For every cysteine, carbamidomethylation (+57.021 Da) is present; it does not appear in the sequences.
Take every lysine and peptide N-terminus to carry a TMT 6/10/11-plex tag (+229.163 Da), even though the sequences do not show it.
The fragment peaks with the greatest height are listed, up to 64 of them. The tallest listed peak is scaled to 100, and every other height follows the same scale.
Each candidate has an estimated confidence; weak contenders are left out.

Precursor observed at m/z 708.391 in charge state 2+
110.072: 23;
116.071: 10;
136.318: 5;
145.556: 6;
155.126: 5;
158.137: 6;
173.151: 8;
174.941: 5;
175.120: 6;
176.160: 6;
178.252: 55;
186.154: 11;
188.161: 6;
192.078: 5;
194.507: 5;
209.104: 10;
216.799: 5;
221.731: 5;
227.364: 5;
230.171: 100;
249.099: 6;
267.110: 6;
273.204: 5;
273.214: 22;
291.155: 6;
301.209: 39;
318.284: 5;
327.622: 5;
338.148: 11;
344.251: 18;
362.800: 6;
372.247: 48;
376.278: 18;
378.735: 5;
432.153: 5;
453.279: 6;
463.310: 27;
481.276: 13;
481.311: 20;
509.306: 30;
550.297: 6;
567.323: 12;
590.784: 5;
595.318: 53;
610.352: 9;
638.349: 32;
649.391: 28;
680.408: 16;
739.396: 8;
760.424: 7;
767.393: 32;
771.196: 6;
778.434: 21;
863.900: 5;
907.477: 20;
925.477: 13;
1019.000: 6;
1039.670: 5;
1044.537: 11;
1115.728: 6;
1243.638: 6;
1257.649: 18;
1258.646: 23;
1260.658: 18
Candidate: AAHEEWSK - 0.99
Mods: only the fixed ones; Chemical formula: C58[13C]8H100N14[15N]2O18; Intensity explained: 57%; Cleavages seen: 7 of 7; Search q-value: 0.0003; Observed mass: 1414.767 Da
Fragment assignments: 376.278 = y1, 463.310 = y2, 649.391 = y3, 778.434 = y4, 907.477 = y5, 1044.537 = y6, 301.209 = b1, 372.247 = b2, 509.306 = b3, 638.349 = b4, 767.393 = b5, 760.424 = y4-H2O, 273.214 = a1, 344.251 = a2, 481.311 = a3, 610.352 = a4, 739.396 = a5, 209.104 = int. AH, 249.099 = int. HE-H2O, 267.110 = int. HE, 338.148 = int. AHE, 110.072 = H immonium, 230.171 = whole tag

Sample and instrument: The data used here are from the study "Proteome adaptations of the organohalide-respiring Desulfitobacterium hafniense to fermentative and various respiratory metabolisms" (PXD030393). The sample comes from Desulfitobacterium hafniense DCB-2. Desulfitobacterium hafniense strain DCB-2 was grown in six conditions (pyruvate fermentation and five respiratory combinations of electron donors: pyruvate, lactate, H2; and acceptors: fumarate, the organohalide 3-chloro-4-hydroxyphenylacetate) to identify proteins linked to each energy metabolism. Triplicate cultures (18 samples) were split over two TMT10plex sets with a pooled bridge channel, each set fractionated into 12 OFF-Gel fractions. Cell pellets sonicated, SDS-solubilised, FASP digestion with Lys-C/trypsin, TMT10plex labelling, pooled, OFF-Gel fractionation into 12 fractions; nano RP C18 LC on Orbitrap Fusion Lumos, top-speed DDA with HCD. Sample details: strain: DCB-2; material: cells; extract: OFF-Gel peptide fraction; fraction: 05. The digestion used trypsin. Mass spectrometer Orbitrap Fusion Lumos, fragmentation HCD.